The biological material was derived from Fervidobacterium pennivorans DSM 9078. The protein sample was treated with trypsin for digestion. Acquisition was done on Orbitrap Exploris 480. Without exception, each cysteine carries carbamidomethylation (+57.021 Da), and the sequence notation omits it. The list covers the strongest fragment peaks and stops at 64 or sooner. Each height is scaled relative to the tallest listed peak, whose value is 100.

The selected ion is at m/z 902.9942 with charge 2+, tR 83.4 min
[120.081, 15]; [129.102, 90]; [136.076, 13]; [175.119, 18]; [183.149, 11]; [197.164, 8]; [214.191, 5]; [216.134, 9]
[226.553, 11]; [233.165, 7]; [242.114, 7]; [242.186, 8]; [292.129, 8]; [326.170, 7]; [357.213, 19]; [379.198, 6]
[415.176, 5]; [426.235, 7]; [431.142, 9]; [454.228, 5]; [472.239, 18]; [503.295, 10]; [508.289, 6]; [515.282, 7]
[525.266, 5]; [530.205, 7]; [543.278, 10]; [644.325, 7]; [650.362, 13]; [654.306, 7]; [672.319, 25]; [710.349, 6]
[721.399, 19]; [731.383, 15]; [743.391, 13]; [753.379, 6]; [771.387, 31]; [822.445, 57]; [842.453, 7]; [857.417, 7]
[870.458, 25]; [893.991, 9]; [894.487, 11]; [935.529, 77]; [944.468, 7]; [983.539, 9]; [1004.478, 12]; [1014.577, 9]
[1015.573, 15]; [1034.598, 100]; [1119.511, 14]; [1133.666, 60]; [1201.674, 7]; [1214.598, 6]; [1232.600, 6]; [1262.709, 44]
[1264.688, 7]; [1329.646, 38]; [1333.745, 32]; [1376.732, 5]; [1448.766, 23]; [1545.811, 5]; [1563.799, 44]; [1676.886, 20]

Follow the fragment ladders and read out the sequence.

The precursor ion (m/z 902.9942, charge 2+) has a neutral mass of 1803.974 Da.

y ions in order from the C-terminus, measured from water plus a proton (19.018):
y1 175.119: +156.101 = R
y? 503.295: +328.176 = an unresolved gap
y? 650.362: +147.067 = F
y? 721.399: +71.037 = A
y? 822.445: +101.046 = T
y? 935.529: +113.084 = L/I
y? 1034.598: +99.069 = V
y? 1133.666: +99.068 = V
y? 1262.709: +129.043 = E
y? 1333.745: +71.036 = A
y? 1448.766: +115.021 = D
y? 1563.799: +115.033 = D
y? 1676.886: +113.087 = L/I
Beyond the last y ion, up to the whole peptide (MH+): 128.10 = K

b ladder, starting at 1.007 for a proton, read from the N-terminus:
b2 242.186: +241.179 = perhaps K + L/I (order unknown)
b3 357.213: +115.027 = D
b4 472.239: +115.026 = D
b5 543.278: +71.039 = A
b6 672.319: +129.041 = E
b7 771.387: +99.068 = V
b8 870.458: +99.071 = V
b9 983.539: +113.081 = L/I

Sequence with mass gaps: KLDDAEVVLTAF[328.176]R. L = Leu or Ile.

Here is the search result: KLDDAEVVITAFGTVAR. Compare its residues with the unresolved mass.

328.176 Da is GTVA, whose residues add up to 328.175.
Total: 1803.973 Da calculated, 1803.974 Da from the precursor.

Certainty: 0.99
Explained peaks:
  1034.598 y10
  935.529 y9
  1133.666 y11
  822.445 y8
  1563.799 y15
  1262.709 y12
  1333.745 y13
  771.387 b7
  870.458 b8
  672.319 b6
  1448.766 y14
  1676.886 y16
  357.213 b3
  721.399 y7
  175.119 y1
  472.239 b4
  120.081 Imm-F
  650.362 y6
  743.391 a7
  894.487 parent-17(2+)
  503.295 y5
  543.278 b5
  431.142 int(DDAE)
  983.539 b9
  893.991 parent-18(2+)
  242.186 b2
  515.282 a5
  644.325 a6
  654.306 b6-18
  753.379 b7-18
  214.191 a2
  454.228 b4-18
  525.266 b5-18